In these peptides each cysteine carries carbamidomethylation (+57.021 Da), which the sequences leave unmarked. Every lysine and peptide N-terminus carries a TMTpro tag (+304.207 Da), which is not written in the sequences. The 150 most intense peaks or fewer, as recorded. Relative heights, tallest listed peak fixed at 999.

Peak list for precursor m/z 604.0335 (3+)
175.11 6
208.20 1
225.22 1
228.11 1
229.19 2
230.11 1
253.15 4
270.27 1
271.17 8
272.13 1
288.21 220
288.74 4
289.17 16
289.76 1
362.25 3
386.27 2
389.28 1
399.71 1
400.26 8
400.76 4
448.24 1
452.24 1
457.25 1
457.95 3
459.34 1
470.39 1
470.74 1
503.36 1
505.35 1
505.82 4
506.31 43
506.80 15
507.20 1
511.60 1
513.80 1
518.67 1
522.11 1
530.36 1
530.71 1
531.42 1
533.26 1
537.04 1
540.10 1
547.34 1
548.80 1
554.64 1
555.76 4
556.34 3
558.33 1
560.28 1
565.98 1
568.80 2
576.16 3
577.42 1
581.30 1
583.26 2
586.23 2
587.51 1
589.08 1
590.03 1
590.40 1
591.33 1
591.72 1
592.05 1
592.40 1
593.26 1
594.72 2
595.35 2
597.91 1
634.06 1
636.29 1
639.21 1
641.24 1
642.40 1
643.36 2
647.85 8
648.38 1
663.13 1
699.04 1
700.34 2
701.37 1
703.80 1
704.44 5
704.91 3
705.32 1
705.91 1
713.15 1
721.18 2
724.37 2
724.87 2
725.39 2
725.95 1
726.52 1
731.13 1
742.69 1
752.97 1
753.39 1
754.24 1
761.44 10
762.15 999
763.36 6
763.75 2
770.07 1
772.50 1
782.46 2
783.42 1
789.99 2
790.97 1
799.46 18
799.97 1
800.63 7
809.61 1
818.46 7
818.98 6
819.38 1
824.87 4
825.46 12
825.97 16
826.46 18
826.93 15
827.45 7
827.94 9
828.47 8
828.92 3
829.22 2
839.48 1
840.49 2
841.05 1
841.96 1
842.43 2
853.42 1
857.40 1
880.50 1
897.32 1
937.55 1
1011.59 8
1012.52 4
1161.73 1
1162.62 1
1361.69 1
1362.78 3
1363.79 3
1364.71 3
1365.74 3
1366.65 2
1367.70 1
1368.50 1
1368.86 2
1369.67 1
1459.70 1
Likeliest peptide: GPALRPDVALLDIR
Posterior probability: 0.60
Labelled peaks: 762.15: b12²⁺ | 288.21: y2

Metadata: Organism(s): Streptomyces formicae. Experimental condition: material: whole-cell biomass; medium: SFM agar; time: 5 days growth. Enzyme used for proteolysis: trypsin. MS/MS on Orbitrap Eclipse, fragmentation by CID. Low-resolution MS/MS; allow 0.5 m/z on fragment masses.